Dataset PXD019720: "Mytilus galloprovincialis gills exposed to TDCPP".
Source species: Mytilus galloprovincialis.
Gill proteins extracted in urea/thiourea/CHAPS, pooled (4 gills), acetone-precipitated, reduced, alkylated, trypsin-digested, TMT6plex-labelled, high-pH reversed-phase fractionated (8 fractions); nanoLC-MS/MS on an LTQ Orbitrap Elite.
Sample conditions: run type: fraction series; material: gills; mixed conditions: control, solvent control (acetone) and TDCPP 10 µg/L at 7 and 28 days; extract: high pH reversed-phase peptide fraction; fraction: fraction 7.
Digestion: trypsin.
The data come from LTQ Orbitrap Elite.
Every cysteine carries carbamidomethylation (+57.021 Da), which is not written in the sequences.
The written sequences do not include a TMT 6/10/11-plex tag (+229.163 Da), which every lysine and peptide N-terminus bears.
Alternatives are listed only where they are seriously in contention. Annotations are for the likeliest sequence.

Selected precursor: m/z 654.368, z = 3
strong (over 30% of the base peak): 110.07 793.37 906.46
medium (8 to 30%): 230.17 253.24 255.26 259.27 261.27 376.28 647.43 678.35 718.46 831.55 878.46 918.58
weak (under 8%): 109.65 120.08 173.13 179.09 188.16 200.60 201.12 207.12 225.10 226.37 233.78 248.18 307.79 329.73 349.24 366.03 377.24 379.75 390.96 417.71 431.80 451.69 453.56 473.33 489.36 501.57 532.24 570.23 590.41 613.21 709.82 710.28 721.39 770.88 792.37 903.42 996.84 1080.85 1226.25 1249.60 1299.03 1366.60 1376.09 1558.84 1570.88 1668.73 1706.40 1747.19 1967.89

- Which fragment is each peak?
  b(4) 793.37; imm(H) 110.07; b(5) 906.46; y(5) 718.46; y(4) 647.43; y(1) 376.28; whole tag 230.17; y(7) 918.58; a(5) 878.46; y(6) 831.55; b(3) 678.35; b(1) 377.24; y(3) 590.41; y(2) 489.36; internal SL 201.12; internal SL-CO 173.13; a(1) 349.24; internal HS 225.10; imm(F) 120.08

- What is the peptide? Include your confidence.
  FWDDLHSLAGTIK
Match probability: 0.99